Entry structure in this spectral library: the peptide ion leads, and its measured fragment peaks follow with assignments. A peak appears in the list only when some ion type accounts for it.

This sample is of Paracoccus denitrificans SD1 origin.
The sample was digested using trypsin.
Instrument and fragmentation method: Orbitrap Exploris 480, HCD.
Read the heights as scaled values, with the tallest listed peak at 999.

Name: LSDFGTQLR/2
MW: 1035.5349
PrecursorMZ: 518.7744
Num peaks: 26
86.097 999 Imm-L/I
88.040 15 Imm-D
101.071 14 Imm-Q
120.081 97 Imm-F
173.128 227 a(2)
175.119 89 y(1)
183.113 33 b(2)-H2O
201.123 161 b(2)
203.066 25 internal SD
235.107 75 internal DF-CO
242.150 14 internal QL
263.102 20 internal DF
288.203 24 y(2)
298.140 88 b(3)-H2O
316.150 78 b(3)
361.203 14 y(6)²⁺
416.262 25 y(3)
556.320 17 y(5)-H2O
574.330 299 y(5)
704.371 11 y(6)-NH3
721.398 255 y(6)
818.409 18 y(7)-H2O
819.402 17 y(7)-NH3
836.425 316 y(7)
905.451 45 y(8)-H2O
923.457 309 y(8)
How sure: 0.99

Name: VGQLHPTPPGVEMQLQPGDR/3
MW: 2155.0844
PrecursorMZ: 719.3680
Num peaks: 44
175.119 157 y(1)
222.615 29 y(4)²⁺
229.118 26 internal VE
242.150 39 internal QL
260.106 118 internal MQ
277.638 34 y(5)-H2O²⁺
285.156 35 b(3)
347.168 38 y(3)
371.139 72 internal EMQ-H2O
373.190 29 internal MQL
389.149 30 internal EMQ
398.205 28 y(7)-H2O²⁺
427.194 64 y(4)-NH3
444.220 999 y(4)
480.246 67 internal PPGVE
483.762 30 b(10)-H2O²⁺
492.768 100 b(10)²⁺
507.308 64 a(5)
533.297 27 b(11)-H2O²⁺
535.299 213 b(5)
542.303 82 b(11)²⁺
554.267 62 y(5)-H2O
555.253 112 y(5)-NH3
572.279 389 y(5)
597.816 27 b(12)-H2O²⁺
606.822 263 b(12)²⁺
672.343 56 b(13)²⁺
685.362 503 y(6)
712.355 88 y(13)²⁺
715.386 65 b(7)-H2O
727.858 26 b(14)-NH3²⁺
733.401 176 b(7)
736.371 49 b(14)²⁺
792.915 37 b(15)²⁺
796.393 92 y(7)-NH3
813.422 332 y(7)
944.460 237 y(8)
984.526 292 b(10)
1073.500 129 y(9)
1083.595 258 b(11)
1212.638 281 b(12)
1229.595 32 y(11)
1343.686 114 b(13)
1471.746 30 b(14)
How sure: 0.99

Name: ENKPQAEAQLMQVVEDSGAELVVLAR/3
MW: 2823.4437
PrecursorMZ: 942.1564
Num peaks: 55
199.145 45 internal VV
200.103 55 internal QA
200.139 54 internal QV-CO
226.118 83 b(4)-H2O²⁺
228.134 71 internal QV
229.117 57 internal VE
246.156 129 y(2)
260.106 168 internal MQ
313.186 52 internal AQL
354.176 43 b(3)-H2O
359.175 65 internal MQV
359.240 185 y(3)
372.187 43 b(3)
373.190 96 internal QLM
426.198 93 b(8)-NH3²⁺
458.308 267 y(4)
498.740 97 b(9)²⁺
546.279 81 b(10)-H2O²⁺
546.774 87 b(10)-NH3²⁺
555.284 201 b(10)²⁺
557.376 199 y(5)
612.296 43 b(11)-NH3²⁺
620.804 111 b(11)²⁺
625.292 69 internal PQAEAQ
668.336 73 b(6)
670.459 218 y(6)
676.321 83 b(12)-NH3²⁺
684.832 200 b(12)²⁺
725.363 57 b(13)-H2O²⁺
725.857 88 b(13)-NH3²⁺
734.366 155 b(13)²⁺
779.366 55 b(7)-H2O
784.419 43 y(15)-NH3²⁺
797.379 74 b(7)
799.504 276 y(7)
850.405 55 b(8)-H2O
868.415 68 b(8)
869.419 70 b(8) M+1
870.544 226 y(8)
927.562 574 y(9)
978.464 112 b(9)-H2O
996.469 204 b(9)
1014.595 506 y(10)
1091.548 113 b(10)-H2O
1109.558 242 b(10)
1129.621 675 y(11)
1222.594 73 b(11)-H2O
1258.664 999 y(12)
1339.712 53 y(13)-H2O
1357.733 883 y(13)
1368.661 108 b(12)
1456.802 266 y(14)
1467.731 92 b(13)
1567.820 78 y(15)-NH3
1584.862 140 y(15)
How sure: 0.99